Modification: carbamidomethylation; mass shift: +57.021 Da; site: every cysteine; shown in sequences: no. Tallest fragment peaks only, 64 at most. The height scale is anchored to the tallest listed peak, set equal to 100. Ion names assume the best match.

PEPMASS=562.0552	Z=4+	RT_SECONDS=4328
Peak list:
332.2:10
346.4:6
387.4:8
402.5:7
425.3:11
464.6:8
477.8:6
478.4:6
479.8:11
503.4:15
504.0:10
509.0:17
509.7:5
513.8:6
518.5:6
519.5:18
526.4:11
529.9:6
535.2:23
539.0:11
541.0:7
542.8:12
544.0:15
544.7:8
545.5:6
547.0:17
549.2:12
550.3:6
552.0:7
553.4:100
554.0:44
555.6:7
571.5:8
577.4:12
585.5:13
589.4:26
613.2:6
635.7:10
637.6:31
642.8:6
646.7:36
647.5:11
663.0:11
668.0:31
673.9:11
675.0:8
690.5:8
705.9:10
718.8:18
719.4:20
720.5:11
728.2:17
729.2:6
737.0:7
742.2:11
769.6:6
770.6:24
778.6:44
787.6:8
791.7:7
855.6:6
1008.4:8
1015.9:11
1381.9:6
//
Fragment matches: y14^2 778.6 | y12^2 646.7 | y12-H2O^2 637.6 | y11^2 589.4 | b9^2 535.2 | y14^3 or b14-H2O^3 519.5 | b13^2 or y13-H2O^2 718.8 | y13^2 728.2 | y9^2 503.4 | b10^2 585.5 | y18^3 673.9 | y10^2 539.0 | b18^3 663.0 | b6 690.5 | b14^2 787.6 | y10-H2O^2 529.9 | y14-H2O^2 769.6 | b8^2 477.8
Likeliest peptide: ILNHLVTYNTAPVHEDAPLK, probability 0.99
Theoretical neutral mass: 2244.1903 Da | Precursor mass error: +0.6 ppm | Measured neutral mass: 2244.192 Da

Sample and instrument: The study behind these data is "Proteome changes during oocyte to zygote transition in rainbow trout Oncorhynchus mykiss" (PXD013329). The origin of the sample is Oncorhynchus mykiss. Sample details: material: egg; extract: 1% SDS lysate, in-gel trypsin digest. Proteins were digested with trypsin. Spectra were recorded on LTQ Orbitrap Elite using CID fragmentation. Fragment m/z values are accurate only to about 0.5.